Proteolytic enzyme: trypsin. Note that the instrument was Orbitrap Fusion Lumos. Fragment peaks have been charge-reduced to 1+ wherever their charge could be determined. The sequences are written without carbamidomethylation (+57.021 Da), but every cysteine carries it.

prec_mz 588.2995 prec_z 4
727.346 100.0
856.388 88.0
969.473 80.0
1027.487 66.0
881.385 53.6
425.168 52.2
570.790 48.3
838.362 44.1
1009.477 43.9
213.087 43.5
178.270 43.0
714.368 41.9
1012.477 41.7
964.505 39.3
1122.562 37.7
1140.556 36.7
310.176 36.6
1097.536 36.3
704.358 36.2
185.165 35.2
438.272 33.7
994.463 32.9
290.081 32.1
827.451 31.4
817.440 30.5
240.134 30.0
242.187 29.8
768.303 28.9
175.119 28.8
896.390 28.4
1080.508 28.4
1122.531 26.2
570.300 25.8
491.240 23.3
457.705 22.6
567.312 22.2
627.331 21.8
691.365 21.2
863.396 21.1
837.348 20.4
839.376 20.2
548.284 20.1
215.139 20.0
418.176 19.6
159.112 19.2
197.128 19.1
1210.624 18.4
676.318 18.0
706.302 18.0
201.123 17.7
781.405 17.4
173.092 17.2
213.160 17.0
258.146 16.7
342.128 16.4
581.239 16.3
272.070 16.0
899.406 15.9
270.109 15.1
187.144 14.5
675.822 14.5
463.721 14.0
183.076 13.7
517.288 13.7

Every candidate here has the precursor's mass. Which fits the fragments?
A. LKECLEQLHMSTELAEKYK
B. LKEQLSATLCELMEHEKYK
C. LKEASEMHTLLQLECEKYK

Pick C, LKEASEMHTLLQLECEKYK. The number of matched b and y ions is 4 for A, 4 for B and 15 for C.

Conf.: almost certain
Annotated peaks:
- internal TL-CO, 187.144
- internal TL-H2O, 197.128
- internal TL, 215.139
- internal KE-H2O, 240.134
- b2, 242.187
- internal KE, 258.146
- internal EC-H2O, 272.070
- internal EC, 290.081
- y2, 310.176
- internal CEK, 418.176
- y3, 438.272
- b8++, 463.721
- y4, 567.312
- b10++, 570.790
- internal CEKY, 581.239
- b11++, 627.331
- b12++, 691.365
- y11-NH3++, 704.358
- y5, 727.346
- y12++, 781.405
- y6, 856.388
- y7, 969.473
- b9-H2O, 1009.477
- b9, 1027.487
- y8-NH3, 1080.508
- y8, 1097.536
- b10-H2O, 1122.562
- y9, 1210.624